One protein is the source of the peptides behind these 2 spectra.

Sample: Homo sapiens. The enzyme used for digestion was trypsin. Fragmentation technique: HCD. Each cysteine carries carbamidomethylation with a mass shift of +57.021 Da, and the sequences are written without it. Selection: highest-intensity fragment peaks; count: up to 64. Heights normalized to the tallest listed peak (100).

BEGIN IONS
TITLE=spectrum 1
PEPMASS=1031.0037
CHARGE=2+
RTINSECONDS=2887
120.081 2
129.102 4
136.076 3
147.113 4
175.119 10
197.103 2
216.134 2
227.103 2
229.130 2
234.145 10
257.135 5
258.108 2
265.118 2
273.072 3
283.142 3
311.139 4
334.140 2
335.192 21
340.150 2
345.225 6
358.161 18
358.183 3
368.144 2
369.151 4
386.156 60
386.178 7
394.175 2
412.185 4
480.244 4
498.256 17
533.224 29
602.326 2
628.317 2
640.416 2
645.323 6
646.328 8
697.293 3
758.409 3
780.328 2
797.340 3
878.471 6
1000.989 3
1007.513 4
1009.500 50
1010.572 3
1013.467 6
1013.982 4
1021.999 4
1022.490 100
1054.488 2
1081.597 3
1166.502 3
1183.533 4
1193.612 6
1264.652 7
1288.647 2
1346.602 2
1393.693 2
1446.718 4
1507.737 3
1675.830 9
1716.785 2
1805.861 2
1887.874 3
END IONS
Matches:
1) (+43.01)-GREPANEASVEYLQEVAR, 99%
Assigned peaks:
imm. Y 136.08
y1 175.12
y2-NH3 229.13
b2 257.14
internal-PAN 283.14
y3 345.23
a3 358.18
b3-NH3 369.15
b3 386.18
internal-EPAN 412.19
y5 602.33
b7-NH3 780.33
y7 878.47
y8 1007.51
parent-H2O^2 1022.00
parent-NH3^2 1022.49
b10 1054.49
b11-NH3 1166.50
b11 1183.53
y10 1193.61
y11 1264.65
b12 1346.60
y12 1393.69
y13 1507.74
y15 1675.83
b15 1716.79

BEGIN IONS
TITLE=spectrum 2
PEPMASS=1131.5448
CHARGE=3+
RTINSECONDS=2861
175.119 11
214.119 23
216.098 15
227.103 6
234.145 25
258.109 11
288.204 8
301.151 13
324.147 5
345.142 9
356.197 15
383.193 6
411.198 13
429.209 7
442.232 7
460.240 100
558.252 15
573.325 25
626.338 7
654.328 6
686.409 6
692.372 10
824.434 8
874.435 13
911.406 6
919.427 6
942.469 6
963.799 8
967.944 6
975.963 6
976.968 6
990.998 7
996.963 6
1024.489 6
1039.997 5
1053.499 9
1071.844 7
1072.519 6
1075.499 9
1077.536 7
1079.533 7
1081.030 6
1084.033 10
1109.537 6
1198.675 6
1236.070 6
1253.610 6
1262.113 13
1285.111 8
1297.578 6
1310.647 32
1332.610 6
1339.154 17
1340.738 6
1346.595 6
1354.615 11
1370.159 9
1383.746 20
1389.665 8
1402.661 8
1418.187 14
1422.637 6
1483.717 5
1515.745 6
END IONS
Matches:
1) (+43.01)-GLSQEGTGPPTSAGEGHSRTEDAAQELLLPESK, 99%
Assigned peaks:
b2 214.12
internal-SQ 216.10
internal-PE 227.10
y2 234.15
internal-QE 258.11
b3 301.15
internal-SQE 345.14
internal-PPTS 383.19
b4-H2O 411.20
b4 429.21
y4-H2O 442.23
y4 460.24
b5 558.25
y5 573.33
y6 686.41
b20^2 975.96
y18^2 991.00
y20^2 1084.03
y11 1198.68
y24-NH3^2 1253.61
y24^2 1262.11
b26^2 1297.58
y25^2 1310.65
y26^2 1339.15
y27^2 1389.67
y28^2 1418.19

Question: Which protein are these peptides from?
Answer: E3 ubiquitin-protein ligase RNF213 (RNF213, Q63HN8).